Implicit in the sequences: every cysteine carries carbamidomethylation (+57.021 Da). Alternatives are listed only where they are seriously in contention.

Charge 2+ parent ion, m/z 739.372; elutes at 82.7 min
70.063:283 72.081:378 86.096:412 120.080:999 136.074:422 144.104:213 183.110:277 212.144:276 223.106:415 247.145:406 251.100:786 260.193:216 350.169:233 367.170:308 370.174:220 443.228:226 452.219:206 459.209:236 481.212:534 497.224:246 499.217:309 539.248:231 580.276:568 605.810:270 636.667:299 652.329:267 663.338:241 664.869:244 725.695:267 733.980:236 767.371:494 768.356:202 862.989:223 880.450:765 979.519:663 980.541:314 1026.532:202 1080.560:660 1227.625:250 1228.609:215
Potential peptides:
1. SYFTVLDLSYNR, near certain
Molecular formula: C68H100N16O21
Residues whose order the peaks leave open: S1-Y2, Y10-R12
Fragment matches: 120.080: F immonium; 251.100: b2; 880.450: y7; 979.519: y8; 1080.560: y9; 580.276: b5-H2O; 481.212: b4-H2O; 767.371: y6; 136.074: Y immonium; 223.106: a2; 86.096: L/I immonium; 72.081: V immonium; 499.217: b4; 605.810: y10-NH3++; 652.329: y5; 1227.625: y10; 539.248: y4; 370.174: a3; 452.219: y3; 1026.532: b9

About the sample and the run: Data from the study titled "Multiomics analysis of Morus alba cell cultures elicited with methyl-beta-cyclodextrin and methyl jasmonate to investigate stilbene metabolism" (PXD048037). The sample was sourced from Morus alba. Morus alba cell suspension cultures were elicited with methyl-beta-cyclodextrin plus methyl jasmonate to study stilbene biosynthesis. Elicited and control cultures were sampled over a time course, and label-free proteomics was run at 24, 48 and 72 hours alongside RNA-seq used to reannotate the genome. Recorded for this sample: material: suspension culture cells; extract: total protein, phenol extraction, tryptic digest. The sample was digested using trypsin. Instrument used: 6550 iFunnel Q-TOF LC/MS. Fragmentation used: CID.